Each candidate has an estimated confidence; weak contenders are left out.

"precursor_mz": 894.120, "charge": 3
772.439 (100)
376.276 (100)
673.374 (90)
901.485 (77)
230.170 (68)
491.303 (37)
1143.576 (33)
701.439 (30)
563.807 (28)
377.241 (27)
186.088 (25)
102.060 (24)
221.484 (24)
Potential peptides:
#1 [TMT6plex]-TNEVVEGQGQFVDMDTPLDK[TMT6plex] 0.90
Modifications: a TMT 6/10/11-plex tag on the N-terminus and a TMT 6/10/11-plex tag on K20
Elemental formula: C110[13C]8H188N26[15N]2O40S
Explained intensity: 85%
Backbone bonds with an ion: 7 of 19
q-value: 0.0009
Peptide ends: one end was not made by the enzyme
Order taken from the database: T1-V4, G7-G9, Q10-T16, P17-L18
Annotated peaks: 186.088 = int. GQ; 230.170 = intact tag; 376.276 = y1; 491.303 = y2; 673.374 = b4; 701.439 = y4; 772.439 = b5; 901.485 = b6; 1143.576 = b9

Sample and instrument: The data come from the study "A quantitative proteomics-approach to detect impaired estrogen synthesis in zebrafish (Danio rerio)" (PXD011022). Sample species: Danio rerio. Conditions of this sample: material: liver; time: 21 days exposure. The protease here was trypsin. The instrument in this experiment was Q Exactive.